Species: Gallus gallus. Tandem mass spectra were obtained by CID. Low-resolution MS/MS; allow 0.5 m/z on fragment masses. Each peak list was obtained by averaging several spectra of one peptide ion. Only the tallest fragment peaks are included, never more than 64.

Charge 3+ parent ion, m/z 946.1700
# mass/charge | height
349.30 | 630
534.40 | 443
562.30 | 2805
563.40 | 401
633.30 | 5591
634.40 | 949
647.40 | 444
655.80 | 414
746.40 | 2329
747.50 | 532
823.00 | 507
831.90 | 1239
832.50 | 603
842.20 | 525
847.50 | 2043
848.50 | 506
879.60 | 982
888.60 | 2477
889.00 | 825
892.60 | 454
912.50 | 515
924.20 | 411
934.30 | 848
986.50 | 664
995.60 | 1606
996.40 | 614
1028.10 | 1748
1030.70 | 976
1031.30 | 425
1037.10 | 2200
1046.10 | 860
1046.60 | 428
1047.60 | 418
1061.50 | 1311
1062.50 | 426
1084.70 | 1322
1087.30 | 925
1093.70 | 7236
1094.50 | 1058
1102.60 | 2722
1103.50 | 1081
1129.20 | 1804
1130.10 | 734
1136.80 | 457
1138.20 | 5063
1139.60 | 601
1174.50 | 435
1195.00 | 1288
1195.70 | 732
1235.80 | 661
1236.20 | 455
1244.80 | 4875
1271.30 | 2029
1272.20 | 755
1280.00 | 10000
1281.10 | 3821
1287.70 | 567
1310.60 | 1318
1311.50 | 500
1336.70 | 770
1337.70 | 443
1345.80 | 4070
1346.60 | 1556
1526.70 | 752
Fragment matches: 349.30: y3 +AMK | 562.30: y5 +NV | 633.30: y6 +A | 746.40: y7 +I | 847.50: y8 +T | 1061.50: y10 +IT | 842.20: y16++ | 892.60: y17++ +T | 1030.70: y19++ +FE | 1087.30: y20++ +I | 1136.80: y21++ +V | 1287.70: y24++ +AC[Carbamidomethyl]A | 1310.60: b11 | 655.80: b11++ | 831.90: b15++ | 888.60: b16++ +L | 995.60: b18++ +IT | 1046.10: b19++ +T | 1102.60: b20++ +I | 1138.20: b21++ +A | 1195.00: b22++ +N | 1244.80: b23++ +V | 1280.00: b24++ +A | 1345.80: b25++ +M | 823.00: b15-H2O++ | 879.60: b16-H2O++ | 986.50: b18-H2O++ | 1037.10: b19-H2O++ | 1093.70: b20-H2O++ | 1129.20: b21-H2O++ | 1235.80: b23-H2O++ | 1271.30: b24-H2O++ | 1336.70: b25-H2O++ | 563.40: y5 iso1 | 634.40: y6 iso1 | 747.50: y7 iso1 | 848.50: y8 iso1 | 1062.50: y10 iso1 | 1311.50: b11 iso1
Top hit: MMAC[Carbamidomethyl]AVIFETRPALALITTIANVAMK, near certain, 99%
PTMs: carbamidomethylation on C4
Bond coverage: 17 of 25